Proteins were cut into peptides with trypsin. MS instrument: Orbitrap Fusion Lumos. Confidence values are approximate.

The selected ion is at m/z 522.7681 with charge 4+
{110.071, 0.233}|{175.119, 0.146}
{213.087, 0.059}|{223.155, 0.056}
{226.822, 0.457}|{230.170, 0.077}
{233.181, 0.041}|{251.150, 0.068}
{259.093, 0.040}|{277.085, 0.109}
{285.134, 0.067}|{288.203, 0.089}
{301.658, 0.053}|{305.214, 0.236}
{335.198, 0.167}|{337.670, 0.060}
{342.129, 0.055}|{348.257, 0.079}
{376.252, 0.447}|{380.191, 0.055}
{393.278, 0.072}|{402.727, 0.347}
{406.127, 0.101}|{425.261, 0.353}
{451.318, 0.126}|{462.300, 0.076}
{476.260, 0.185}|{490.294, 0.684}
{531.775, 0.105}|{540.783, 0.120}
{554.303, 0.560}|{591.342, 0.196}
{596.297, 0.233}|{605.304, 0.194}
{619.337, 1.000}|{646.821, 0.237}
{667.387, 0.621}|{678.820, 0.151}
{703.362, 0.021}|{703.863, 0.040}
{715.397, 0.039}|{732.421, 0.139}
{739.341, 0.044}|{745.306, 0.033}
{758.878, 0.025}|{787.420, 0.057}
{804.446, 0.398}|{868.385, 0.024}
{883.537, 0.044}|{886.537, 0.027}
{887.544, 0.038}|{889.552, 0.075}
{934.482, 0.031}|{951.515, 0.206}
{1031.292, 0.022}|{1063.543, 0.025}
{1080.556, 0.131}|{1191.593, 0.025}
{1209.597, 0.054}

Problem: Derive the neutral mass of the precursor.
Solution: 2087.043 Da = 4 × (m/z − 1.00728).

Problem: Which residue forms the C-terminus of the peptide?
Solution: R, that is, arginine.

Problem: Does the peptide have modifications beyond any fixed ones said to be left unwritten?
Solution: Yes. What should be reported: a TMTpro tag on the N-terminus and oxidation on M5.

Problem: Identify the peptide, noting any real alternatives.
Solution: (+304.21)-ANELM(+15.99)EEFHIEHLR
Confidence: confident, 99%

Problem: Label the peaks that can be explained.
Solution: 175.119: y1 +R, 288.203: y2 +L, 425.261: y3 +H, 554.303: y4 +E, 667.387: y5 +I, 804.446: y6 +H, 402.727: y6++, 951.515: y7 +F, 476.260: y7++, 1080.556: y8 +E, 540.783: y8++, 1209.597: y9 +E, 605.304: y9++, 678.820: y10++ +M(+15.99), 376.252: b1 +(+304.21)-A, 490.294: b2 +N, 619.337: b3 +E, 732.421: b4 +L, 787.420: y6-NH3, 934.482: y7-NH3, 531.775: y8-H2O++, 1191.593: y9-H2O, 596.297: y9-H2O++, 646.821: y10-CH4SO++, 715.397: b4-NH3, 758.878: b10-H2O++, 348.257: a1, 462.300: a2, 591.342: a3, 223.155: int. HI-CO, 251.150: int. HI, 259.093: int. EE, 277.085: int. M(+15.99)E, 285.134: int. FH, 380.191: int. HIE, 406.127: int. M(+15.99)EE, 110.071: immonium H, 305.214: cleaved tag

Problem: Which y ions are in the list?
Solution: y1, y2, y3, y4, y5, y6, y7, y8, y9 and y10.

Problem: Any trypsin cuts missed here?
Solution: No.